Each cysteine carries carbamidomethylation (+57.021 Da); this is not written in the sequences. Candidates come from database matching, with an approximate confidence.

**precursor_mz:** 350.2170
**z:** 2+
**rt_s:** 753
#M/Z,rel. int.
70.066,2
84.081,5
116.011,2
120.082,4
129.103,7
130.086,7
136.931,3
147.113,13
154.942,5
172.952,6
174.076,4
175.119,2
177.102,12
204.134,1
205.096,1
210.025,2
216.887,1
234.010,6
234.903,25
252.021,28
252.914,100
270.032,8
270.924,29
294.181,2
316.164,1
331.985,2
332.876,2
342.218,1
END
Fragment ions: y(1) (147.113), y(2) (204.134), b(3) (342.218), y(1)-H2O (129.103), y(1)-NH3 (130.086), Imm-P (70.066), Imm-K-NH3 (84.081)
Peptide: KGRGPGK - 90%
Mods: none
Precursor error: +1.0 ppm
Backbone bonds with an ion: 3 of 6
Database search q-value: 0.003
Measured neutral mass: 698.419 Da
Order not fixed by the main ion series: K1-R3, G4-P5

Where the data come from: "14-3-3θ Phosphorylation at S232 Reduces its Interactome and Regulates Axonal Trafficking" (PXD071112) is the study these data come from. The sample was sourced from Mus musculus. Conditions of this sample: material: cerebral cortex; genotype: 14-3-3θ S232A knock-in; sex: female; time: 3 months of age; extract: anti-14-3-3θ immunoprecipitation. Protease: trypsin. Acquired on LTQ Orbitrap Velos with HCD.